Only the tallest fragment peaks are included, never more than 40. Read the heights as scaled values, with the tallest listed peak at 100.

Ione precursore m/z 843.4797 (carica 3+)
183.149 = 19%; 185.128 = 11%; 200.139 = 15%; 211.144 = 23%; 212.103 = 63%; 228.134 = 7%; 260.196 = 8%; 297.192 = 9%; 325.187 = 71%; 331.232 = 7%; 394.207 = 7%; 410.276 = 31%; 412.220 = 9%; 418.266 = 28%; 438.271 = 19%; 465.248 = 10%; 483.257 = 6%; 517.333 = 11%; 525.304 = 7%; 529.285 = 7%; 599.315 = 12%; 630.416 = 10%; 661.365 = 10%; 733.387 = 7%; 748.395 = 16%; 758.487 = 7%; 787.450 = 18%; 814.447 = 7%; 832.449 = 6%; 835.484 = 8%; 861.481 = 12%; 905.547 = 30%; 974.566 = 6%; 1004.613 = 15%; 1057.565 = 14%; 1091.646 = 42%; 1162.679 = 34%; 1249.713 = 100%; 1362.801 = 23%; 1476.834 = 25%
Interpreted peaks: 661.37 (y7); 748.40 (y8 +S); 861.48 (y9 +L); 974.57 (y10 +L); 1476.83 (y14); 185.13 (b2 +AL)
Call: ALLTAERPSLNFLQLLSGVASATR
Certainty: probable
PTMs: none; Explained intensity: 10%; Bond coverage: 6 of 23; Protein: Probable nicotinate-nucleotide pyrophosphorylase [carboxylating] (nadC, Q1LJD0); Residues: 102-125; Stretches of unproven order: A1-L2, L3-L10, N11-Q14, G18-R24

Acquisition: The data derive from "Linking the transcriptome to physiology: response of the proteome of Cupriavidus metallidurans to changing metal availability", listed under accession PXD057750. The analysed material came from Cupriavidus metallidurans CH34. Sample conditions: medium: Tris-buffered mineral salt medium with sodium gluconate. Proteins were cut into peptides with trypsin. The instrument was Orbitrap Exploris 480, and the fragmentation method was HCD.